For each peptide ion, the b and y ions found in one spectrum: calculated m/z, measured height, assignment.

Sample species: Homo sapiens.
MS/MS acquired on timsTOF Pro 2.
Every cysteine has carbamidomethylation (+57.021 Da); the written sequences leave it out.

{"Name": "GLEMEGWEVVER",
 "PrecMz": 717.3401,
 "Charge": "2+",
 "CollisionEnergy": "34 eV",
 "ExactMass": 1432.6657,
 "ions": {"431.196": [0.33, "b4"], "502.298": [0.76, "y4"], "631.341": [1.00, "y5"], "874.442": [0.60, "y7"], "1003.484": [0.23, "y8"], "1134.525": [0.43, "y9"]}}

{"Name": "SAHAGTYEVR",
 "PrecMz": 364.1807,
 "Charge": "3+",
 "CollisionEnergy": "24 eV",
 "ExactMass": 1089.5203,
 "ions": {"274.187": [0.41, "y2"], "403.230": [1.00, "y3"], "525.242": [0.64, "b6"], "566.293": [0.47, "y4"], "724.362": [0.56, "y6"], "795.400": [0.37, "y7"]}}

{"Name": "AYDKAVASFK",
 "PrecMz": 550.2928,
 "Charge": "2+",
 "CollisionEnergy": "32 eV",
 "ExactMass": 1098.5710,
 "ions": {"294.181": [0.47, "y2"], "350.135": [0.40, "b3"], "381.213": [0.66, "y3"], "452.250": [0.89, "y4"], "478.230": [0.29, "b4"], "549.267": [0.71, "b5"], "551.319": [0.46, "y5"], "622.356": [0.88, "y6"], "648.335": [0.28, "b6"], "719.372": [0.55, "b7"], "750.451": [0.60, "y7"], "806.404": [0.30, "b8"], "865.478": [1.00, "y8"], "953.473": [0.14, "b9"], "1028.541": [0.06, "y9"]}}

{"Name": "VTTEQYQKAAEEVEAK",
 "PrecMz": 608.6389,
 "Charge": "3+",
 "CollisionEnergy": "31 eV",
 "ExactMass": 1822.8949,
 "ions": {"347.193": [0.30, "y3"], "446.261": [0.21, "y4"], "575.304": [0.47, "y5"], "633.322": [0.56, "y11^2"], "689.828": [0.23, "b12^2"], "697.352": [0.04, "y12^2"], "704.346": [0.32, "y6"], "722.336": [0.29, "b6"], "761.873": [0.80, "y13^2"], "775.383": [0.56, "y7"], "812.397": [1.00, "y14^2"], "839.402": [0.25, "b15^2"], "846.420": [0.59, "y8"], "850.394": [0.30, "b7"], "862.921": [0.94, "y15^2"], "974.515": [0.24, "y9"], "1102.574": [0.09, "y10"], "1249.606": [0.19, "b11"], "1265.637": [0.14, "y11"], "1393.696": [0.27, "y12"]}}